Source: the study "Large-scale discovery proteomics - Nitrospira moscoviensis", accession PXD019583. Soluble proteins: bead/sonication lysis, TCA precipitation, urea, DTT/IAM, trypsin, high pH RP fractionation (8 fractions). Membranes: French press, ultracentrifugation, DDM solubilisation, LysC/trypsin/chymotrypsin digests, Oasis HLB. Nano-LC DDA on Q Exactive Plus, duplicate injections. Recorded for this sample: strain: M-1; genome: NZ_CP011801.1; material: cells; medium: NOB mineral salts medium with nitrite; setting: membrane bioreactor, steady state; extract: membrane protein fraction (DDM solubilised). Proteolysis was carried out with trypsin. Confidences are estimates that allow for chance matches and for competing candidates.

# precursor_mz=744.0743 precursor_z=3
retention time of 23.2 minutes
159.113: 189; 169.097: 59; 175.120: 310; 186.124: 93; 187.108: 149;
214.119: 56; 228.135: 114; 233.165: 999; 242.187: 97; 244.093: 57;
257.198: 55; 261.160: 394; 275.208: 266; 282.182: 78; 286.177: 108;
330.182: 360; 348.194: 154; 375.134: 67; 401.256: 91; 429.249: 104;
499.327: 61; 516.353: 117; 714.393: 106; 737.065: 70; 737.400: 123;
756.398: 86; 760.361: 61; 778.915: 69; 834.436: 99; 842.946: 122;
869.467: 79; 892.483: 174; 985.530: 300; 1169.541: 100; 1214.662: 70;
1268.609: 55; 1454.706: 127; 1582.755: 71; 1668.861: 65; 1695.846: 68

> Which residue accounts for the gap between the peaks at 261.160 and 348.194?
A gap of 87.034 fits serine (S), residue mass 87.032.

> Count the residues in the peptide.
Peptide length = 19 residues.

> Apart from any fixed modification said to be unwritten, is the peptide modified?
No.

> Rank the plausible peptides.
FLSVVQEGRPNLQMDQIKK (confidence 99%)

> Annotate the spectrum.
275.208: y2 +KK, 516.353: y4 +QI, 1214.662: y10, 714.393: y12++ +GR, 778.915: y13++ +E, 842.946: y14++ +Q, 892.483: y15++ +V, 985.530: y17++ +SV, 261.160: b2 +FL, 348.194: b3 +S, 257.198: y2-H2O, 499.327: y4-NH3, 834.436: y14-NH3++, 330.182: b3-H2O, 429.249: b4-H2O, 233.165: a2, 159.113: internal SV-CO, 169.097: internal SV-H2O, 187.108: internal SV, 228.135: internal VQ, 242.187: internal IK, 244.093: internal DQ, 286.177: internal SVV, 375.134: internal QMD

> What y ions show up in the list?
y2, y4, y10, y12, y13, y14, y15 and y17.

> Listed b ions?
b2 and b3.

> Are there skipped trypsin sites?
1, after K18.

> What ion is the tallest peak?
The signal at m/z 233.165 is annotated a2: the first 2 residues (FL), charge 1+, minus CO.